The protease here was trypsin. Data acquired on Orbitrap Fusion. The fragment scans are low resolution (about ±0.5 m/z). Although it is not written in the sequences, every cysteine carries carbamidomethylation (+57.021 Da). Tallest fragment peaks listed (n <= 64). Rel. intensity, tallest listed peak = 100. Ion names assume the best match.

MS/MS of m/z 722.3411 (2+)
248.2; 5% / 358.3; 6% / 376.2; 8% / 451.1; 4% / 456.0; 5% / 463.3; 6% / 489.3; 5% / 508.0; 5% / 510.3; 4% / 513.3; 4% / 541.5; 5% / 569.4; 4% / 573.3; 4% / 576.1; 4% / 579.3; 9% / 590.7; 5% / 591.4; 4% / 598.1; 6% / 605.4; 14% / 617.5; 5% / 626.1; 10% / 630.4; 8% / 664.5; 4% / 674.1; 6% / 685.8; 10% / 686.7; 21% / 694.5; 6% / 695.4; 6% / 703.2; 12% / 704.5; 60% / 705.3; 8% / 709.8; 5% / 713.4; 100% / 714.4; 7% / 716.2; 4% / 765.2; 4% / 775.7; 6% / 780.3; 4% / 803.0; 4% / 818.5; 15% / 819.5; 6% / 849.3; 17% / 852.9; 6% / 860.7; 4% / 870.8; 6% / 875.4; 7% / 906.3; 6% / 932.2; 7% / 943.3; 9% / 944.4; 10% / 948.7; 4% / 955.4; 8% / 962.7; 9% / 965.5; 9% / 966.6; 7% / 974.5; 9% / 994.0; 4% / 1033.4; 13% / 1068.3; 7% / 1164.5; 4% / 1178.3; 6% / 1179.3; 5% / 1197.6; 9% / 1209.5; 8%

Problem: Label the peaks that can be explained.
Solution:
y2 +TK	248.2
y3 +Q	376.2
y4 +L	489.3
y6 +NT	704.5
y7 +N	818.5
y8 +F	965.5
y10 +DE	1209.5
y10^2	605.4
y11^2 +Y	686.7
b5	626.1
b8 +NNT	955.4
b9 +L	1068.3
y3-H2O	358.3
y5-NH3	573.3
a4	451.1
precursor-H2O^2	713.4
y6 13C	705.3
y7 13C	819.5
y8 13C	966.6

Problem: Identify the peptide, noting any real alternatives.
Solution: AYDEFNNTLQTK
Est. probability: 0.99
Competing matches: -

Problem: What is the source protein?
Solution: ATP synthase subunit d, mitochondrial (KP509_35G012400, A0A8T2QER5), residues 38 to 49.

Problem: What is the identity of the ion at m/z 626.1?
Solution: Identity of m/z 626.1: b5 - the first 5 residues (AYDEF), charge 1+.

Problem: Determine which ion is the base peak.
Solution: m/z 713.4 is assigned as precursor-H2O^2, that is, the whole peptide after loss of water.

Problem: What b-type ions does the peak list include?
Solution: b5, b8 and b9.